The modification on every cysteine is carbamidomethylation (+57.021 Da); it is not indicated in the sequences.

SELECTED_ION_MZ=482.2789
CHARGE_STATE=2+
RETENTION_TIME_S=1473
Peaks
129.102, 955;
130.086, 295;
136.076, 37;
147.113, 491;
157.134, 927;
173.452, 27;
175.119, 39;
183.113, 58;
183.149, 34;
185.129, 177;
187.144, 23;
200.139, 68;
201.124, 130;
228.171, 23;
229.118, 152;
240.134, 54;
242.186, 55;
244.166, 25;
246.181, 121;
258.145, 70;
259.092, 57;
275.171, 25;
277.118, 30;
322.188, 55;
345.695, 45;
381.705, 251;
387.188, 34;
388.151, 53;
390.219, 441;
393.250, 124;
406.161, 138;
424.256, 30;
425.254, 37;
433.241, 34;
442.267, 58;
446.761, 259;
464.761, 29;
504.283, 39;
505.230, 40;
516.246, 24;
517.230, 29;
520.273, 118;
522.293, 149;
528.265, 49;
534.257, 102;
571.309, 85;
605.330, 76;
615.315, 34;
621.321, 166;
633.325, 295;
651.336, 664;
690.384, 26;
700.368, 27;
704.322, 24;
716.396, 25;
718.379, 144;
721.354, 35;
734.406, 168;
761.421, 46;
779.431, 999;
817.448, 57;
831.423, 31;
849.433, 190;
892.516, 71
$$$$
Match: ALKEEFVK, 99%
PTMs: none
Molecular formula: C45H74N10O13
Monoisotopic mass: 962.5437 Da
Error: -0.5 ppm
Matched intensity: 81%
Order taken from the database: none
Assigned peaks:
  129.10 y1-H2O
  130.09 y1-NH3
  147.11 y1
  157.13 a2
  185.13 b2
  228.17 y2-H2O
  240.13 internal-KE-H2O
  242.19 internal-LK
  246.18 y2
  258.15 internal-KE
  259.09 internal-EE
  277.12 internal-EF
  381.71 y6-NH3^2
  387.19 internal-KEE
  388.15 internal-EEF-H2O
  390.22 y6^2
  393.25 y3
  406.16 internal-EEF
  424.26 b4-H2O
  442.27 b4
  446.76 y7^2
  504.28 y4-H2O
  505.23 internal-EEFV
  522.29 y4
  534.26 internal-KEEF
  571.31 b5
  633.33 y5-H2O
  651.34 y5
  690.38 a6
  700.37 b6-H2O
  718.38 b6
  761.42 y6-H2O
  779.43 y6
  817.45 b7
  892.52 y7

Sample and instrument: Species in the dataset: Sulfurospirillum multivorans and Sulfurospirillum cavolei NBRC 109482. Sample conditions: material: cells; extract: crude extract, short SDS gel cleanup. Peptides were produced with trypsin as the protease. Acquired on Orbitrap Fusion with HCD.